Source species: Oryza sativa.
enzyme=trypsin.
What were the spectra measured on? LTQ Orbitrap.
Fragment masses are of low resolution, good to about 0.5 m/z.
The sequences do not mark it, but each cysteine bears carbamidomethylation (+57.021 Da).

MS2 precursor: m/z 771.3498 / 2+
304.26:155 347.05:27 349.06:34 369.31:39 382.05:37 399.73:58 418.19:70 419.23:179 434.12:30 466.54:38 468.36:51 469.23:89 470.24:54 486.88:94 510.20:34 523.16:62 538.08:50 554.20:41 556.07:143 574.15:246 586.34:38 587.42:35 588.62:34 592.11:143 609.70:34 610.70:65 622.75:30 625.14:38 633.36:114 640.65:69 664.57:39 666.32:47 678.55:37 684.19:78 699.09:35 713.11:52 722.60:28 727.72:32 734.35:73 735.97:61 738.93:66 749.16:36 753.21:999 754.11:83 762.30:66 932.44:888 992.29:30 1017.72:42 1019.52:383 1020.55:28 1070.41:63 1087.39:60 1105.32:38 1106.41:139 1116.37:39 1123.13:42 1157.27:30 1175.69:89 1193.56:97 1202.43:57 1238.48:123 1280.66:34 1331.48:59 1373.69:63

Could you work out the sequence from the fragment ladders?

Taking the precursor at m/z 771.3498 with its charge of 2+, we get a neutral mass of 1540.685 Da.

Beginning at water plus a proton (19.018), read the y ions from the C-terminus:
y2 304.26: +285.24 = a mass that would fit E + R, or V + W
y3 419.23: +114.97 = D
y5 633.36: +214.13 = a mass that would fit D + V, or L/I + T
y6 734.35: +100.99 = T
y8 932.44: +198.09 = a mass that would fit P + T, or V + V
y9 1019.52: +87.08 = S
y10 1106.41: +86.89 = S
y11 1193.56: +87.15 = S
y12 1280.66: +87.10 = S
What remains between the final y ion and the whole peptide (MH+)? 261.03 = a mass that would fit C(+57.02) + T, or F + N, or M(+15.99) + N

Here is the b series, read from the N-terminus and starting from a proton (1.007):
b? 349.06: +348.05 = an unassigned stretch
b? 523.16: +174.10 = tentatively S + S
b? 1238.48: +715.32 = an unassigned stretch
From the last b ion up to MH+ less water: 285.20 = a mass that would fit E + R, or V + W

Combined: [261.03 Da]SSSS[198.09 Da]T[214.13 Da]D[285.24 Da]. These steps give only the mass of each gap.

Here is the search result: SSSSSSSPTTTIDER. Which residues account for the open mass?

261.03 Da is SSS, whose residues add up to 261.096.
198.09 Da is PT, whose residues add up to 198.100.
214.13 Da is TI, whose residues add up to 214.132.
285.24 Da is ER, whose residues add up to 285.144.
Calculated mass 1540.685 Da; observed 1540.685 Da.

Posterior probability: 99%
Peak annotations:
* 932.44 = y8+
* 1019.52 = y9+
* 419.23 = y3+
* 304.26 = y2+
* 592.11 = b7-H2O+
* 1106.41 = y10+
* 1238.48 = b13+
* 633.36 = y5+
* 1193.56 = y11+
* 734.35 = y6+
* 523.16 = b6+
* 1280.66 = y12+
* 349.06 = b4+
* 1020.55 = y9+ iso1